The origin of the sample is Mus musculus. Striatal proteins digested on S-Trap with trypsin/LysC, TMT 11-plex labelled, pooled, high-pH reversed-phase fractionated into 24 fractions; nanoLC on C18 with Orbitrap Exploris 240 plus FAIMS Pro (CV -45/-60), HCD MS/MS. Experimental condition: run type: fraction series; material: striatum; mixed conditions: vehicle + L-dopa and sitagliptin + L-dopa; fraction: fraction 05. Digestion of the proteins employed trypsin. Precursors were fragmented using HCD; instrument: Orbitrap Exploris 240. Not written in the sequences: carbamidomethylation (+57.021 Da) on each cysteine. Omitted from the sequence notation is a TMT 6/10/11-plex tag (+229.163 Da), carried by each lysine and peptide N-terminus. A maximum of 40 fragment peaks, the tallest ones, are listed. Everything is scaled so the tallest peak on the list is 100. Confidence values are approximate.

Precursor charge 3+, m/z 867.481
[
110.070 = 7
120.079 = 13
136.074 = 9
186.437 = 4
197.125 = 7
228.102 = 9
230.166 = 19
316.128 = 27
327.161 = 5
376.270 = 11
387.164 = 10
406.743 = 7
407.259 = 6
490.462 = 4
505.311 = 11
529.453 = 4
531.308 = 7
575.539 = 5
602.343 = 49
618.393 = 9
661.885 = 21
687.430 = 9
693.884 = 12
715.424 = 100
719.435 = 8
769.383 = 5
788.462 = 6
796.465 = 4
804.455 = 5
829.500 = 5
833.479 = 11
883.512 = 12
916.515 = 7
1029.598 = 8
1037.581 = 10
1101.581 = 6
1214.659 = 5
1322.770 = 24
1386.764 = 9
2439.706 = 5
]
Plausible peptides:
* IGMAIPAM(ox)AIPPVIM(ox)NTLEK | 99%
PTMs: oxidation on M8 and oxidation on M15
Elemental formula: C111[13C]8H204N24[15N]2O31S3
Theoretical neutral mass: 2599.4557 Da
Protein: Sideroflexin-3 (Sfxn3, Q91V61)
Organism: Mus musculus
Measured neutral mass: 2599.421 Da
Residues whose order the peaks leave open: I1-M3, P6-A7, M8-A9, P11-M15
Marked peaks: 376.270: y(1); 505.311: y(2); 618.393: y(3); 719.435: y(4); 833.479: y(5); 1386.764: y(10); 693.884: y(10)(2+); 531.308: b(3); 602.343: b(4); 715.424: b(5); 883.512: b(7); 1101.581: b(9); 1214.659: b(10); 916.515: y(6)-CH4SO; 1029.598: y(7)-CH4SO; 1322.770: y(10)-CH4SO; 661.885: y(10)-CH4SO(2+); 1037.581: b(9)-CH4SO; 687.430: a(5); 197.125: int(PV); 316.128: int(PAM(ox)); 387.164: int(PAM(ox)A); 407.259: int(IPPV); 230.166: intact tag